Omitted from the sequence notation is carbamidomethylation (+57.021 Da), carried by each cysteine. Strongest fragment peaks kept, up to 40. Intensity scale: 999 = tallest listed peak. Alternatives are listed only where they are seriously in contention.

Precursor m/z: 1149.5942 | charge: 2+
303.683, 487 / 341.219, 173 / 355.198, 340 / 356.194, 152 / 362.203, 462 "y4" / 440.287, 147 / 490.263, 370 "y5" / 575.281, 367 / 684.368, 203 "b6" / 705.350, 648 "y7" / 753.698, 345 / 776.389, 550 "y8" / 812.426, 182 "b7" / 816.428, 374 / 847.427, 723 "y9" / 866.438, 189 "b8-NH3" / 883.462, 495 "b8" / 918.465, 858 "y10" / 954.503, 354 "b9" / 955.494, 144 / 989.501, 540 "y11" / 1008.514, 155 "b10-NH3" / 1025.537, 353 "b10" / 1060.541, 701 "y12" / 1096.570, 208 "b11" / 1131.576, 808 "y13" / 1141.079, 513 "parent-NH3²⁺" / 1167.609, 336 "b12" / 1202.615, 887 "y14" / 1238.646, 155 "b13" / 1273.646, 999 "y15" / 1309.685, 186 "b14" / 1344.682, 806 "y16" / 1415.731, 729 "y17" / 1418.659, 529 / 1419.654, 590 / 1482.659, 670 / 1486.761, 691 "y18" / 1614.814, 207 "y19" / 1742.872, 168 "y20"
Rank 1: DKLAQQQAAAAAAAAAAASQQGSAK 0.99
Modifications: none
Chemical formula: C94H160N32O35
Monoisotopic mass: 2297.1724 Da
Backbone bonds with an ion: 16 of 24
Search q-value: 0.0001
Source protein: F-box-like/WD repeat-containing protein TBL1XR1 (TBL1XR1, Q9BZK7)
Protein positions: 101-125
Species: Homo sapiens
Neutral mass: 2297.174 Da
Order taken from the database: D1-Q5, S19-Q20, G22-K25

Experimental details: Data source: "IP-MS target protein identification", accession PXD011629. Sample details: material: SDS-PAGE gel band of immunoprecipitate; treatment: immunoprecipitation with monoclonal antibody; extract: antibody pull-down, in-gel digest. The peptides come from proteins digested with trypsin. The fragmentation method was HCD.